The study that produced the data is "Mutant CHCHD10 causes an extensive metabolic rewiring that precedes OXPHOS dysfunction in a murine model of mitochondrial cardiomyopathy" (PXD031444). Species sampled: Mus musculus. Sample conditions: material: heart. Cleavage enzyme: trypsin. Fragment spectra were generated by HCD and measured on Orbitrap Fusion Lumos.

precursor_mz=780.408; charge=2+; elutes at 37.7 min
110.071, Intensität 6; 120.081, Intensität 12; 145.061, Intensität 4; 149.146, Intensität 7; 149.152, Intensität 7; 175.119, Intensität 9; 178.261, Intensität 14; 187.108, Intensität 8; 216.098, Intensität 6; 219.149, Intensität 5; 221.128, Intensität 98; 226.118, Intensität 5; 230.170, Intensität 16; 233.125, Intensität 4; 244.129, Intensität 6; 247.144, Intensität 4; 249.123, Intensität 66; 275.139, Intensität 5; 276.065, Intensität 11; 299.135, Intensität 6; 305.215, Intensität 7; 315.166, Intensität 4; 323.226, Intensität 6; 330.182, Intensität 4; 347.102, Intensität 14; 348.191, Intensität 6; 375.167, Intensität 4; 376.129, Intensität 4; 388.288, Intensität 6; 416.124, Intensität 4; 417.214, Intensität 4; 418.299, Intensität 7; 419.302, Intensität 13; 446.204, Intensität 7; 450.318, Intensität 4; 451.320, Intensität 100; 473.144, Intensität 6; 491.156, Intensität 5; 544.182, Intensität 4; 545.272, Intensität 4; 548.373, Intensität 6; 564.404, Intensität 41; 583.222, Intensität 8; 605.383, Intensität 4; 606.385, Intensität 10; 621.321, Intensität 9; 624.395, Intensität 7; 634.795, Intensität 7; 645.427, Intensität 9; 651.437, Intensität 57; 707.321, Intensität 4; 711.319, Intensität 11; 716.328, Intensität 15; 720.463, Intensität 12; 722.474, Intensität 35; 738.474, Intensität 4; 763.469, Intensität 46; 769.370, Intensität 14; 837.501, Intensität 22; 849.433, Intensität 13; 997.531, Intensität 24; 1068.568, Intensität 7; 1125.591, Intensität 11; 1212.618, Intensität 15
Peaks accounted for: y1 451.320; y2 564.404; y3 651.437; y4 722.474; y5 837.501; y6 997.531; y7 1068.568; y8 1125.591; y9 1212.618; b2 249.123; b3 348.191; b3-H2O 330.182; b4-H2O 417.214; b6-H2O 545.272; a2 221.128; internal SG 145.061; internal VS 187.108; internal SGA 216.098; internal FV-CO 219.149; internal VSG-H2O 226.118; internal VSG 244.129; internal FV 247.144; internal C(cam)D 276.065; internal VSGA 315.166; internal AC(cam)D 347.102; internal SGAC(cam) 376.129; imm. F 120.081; whole tag 305.215
Suggested sequence: TFVSGAC(cam)DASIK(tmtpro) [secure]
Formula: C61[13C]7H111N15[15N]2O22S | Source protein: Guanine nucleotide-binding protein G(I)/G(S)/G(T) subunit beta-2 (Gnb2, P62880) | Taxon: Mus musculus | Order not shown by the fragments: T1-F2